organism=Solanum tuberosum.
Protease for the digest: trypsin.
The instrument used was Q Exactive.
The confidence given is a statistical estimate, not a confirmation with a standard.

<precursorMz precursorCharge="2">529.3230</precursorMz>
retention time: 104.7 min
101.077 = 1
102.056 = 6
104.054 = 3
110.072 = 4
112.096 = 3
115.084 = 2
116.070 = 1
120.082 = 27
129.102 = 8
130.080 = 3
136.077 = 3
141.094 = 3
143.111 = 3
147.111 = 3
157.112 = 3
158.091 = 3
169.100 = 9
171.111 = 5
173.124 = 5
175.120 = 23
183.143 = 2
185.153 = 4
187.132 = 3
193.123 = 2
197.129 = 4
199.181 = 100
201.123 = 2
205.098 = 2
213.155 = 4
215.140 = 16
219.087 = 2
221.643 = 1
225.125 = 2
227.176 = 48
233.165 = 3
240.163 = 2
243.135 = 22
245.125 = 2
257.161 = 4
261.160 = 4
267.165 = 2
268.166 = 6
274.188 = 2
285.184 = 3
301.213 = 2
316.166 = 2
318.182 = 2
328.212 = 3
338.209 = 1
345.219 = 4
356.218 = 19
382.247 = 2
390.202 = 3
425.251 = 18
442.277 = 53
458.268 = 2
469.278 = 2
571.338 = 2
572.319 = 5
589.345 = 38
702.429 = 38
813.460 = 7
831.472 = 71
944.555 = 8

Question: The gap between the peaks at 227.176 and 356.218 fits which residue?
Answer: Gap: 129.042 | Match: glutamate (E) | Residue mass: 129.043

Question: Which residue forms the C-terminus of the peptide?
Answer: Arginine (R)

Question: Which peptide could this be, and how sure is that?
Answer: LLELFPAVR [99%]

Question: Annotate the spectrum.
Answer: 102.06 (immonium E), 120.08 (immonium F), 158.09 (y1-17), 171.11 (int. AV), 175.12 (y1), 199.18 (a2), 215.14 (int. LE-28), 221.64 (y4^2+), 225.13 (int. LE-18), 227.18 (b2), 233.17 (int. LF-28), 243.14 (int. LE), 257.16 (y2-17), 261.16 (int. LF), 268.17 (int. PAV), 274.19 (y2), 316.17 (int. FPA), 338.21 (b3-18), 356.22 (b3), 390.20 (int. ELF), 425.25 (y4-17), 442.28 (y4), 572.32 (y5-17), 589.35 (y5), 702.43 (y6), 813.46 (y7-18), 831.47 (y7), 944.56 (y8)